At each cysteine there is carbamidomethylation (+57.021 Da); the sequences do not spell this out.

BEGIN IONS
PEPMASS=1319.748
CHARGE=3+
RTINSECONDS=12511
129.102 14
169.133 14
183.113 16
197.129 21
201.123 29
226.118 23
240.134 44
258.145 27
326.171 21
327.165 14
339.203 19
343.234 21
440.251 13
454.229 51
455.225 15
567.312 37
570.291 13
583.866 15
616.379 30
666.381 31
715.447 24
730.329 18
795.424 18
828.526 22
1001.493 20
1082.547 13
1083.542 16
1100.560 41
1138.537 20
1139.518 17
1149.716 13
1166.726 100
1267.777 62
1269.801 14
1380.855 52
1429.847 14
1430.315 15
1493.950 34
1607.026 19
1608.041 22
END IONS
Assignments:
- 616.379: y5
- 715.447: y6 +V
- 828.526: y7 +L
- 1166.726: y10 +PQI
- 583.866: y10++
- 1267.777: y11 +T
- 1380.855: y12 +L
- 1493.950: y13 +I
- 1607.026: y14 +I
- 201.123: b2 +VT
- 258.145: b3 +G
- 1001.493: b11
- 1100.560: b12 +V
- 129.102: y1-H2O
- 183.113: b2-H2O
- 240.134: b3-H2O
- 440.251: b5-H2O
- 1082.547: b12-H2O
- 1083.542: b12-NH3
- 169.133: internal-VP-CO
- 197.129: internal-VP
- 226.118: internal-PQ
- 326.171: internal-PVE
- 327.165: internal-TPQ
- 339.203: internal-PQI
- 454.229: internal-PVEQ
- 567.312: internal-PVEQI
- 666.381: internal-PVEQIV
- 1608.041: y14 13C
Sequences that fit:
- VTGISGATAENVPVEQIVENNDIIILTPQILVNNLKK [strong]
Modified residues: none
Molecular formula: C175H298N46O57
Intensity explained: 82%
Backbone bonds with an ion: 12 of 36
From protein: Antiviral innate immune response receptor RIG-I (RIGI, O95786)
Position in protein: 321-357
Organism: Homo sapiens

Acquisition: Species sampled: Homo sapiens. Sample conditions: material: breast tumour tissue (FFPE) spiked with super-SILAC mix. Peptides were produced with trypsin as the protease. Fragmentation: HCD.